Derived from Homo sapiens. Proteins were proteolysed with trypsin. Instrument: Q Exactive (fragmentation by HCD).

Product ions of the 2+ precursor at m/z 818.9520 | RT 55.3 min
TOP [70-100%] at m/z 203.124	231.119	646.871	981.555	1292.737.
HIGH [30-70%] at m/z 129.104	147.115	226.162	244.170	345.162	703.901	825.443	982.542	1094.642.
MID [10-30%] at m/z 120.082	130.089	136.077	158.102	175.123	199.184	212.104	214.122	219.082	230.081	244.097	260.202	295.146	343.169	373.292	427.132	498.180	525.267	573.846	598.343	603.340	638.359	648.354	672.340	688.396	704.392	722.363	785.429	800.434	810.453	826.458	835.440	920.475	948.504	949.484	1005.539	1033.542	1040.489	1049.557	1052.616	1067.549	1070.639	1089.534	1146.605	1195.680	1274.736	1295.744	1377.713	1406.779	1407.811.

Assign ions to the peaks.
203.124: a2+; 981.555: y9+; 646.871: y12++; 1292.737: y12+; 231.119: b2+; 129.104: y1-H2O+; 147.115: y1+; 345.162: b3+; 703.901: y13++; 1094.642: y10+; 212.104: NP internal; 1195.680: y11+; 130.089: y1-NH3+; 260.202: y2+; 1406.779: y13+; 688.396: y6+; 214.122: VN internal; 1377.713: b13+; 598.343: y11++; 638.359: y12-NH3++; 1274.736: y12-H2O+

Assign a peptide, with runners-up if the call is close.
MVNPTLGVHEADLLK - high, 99%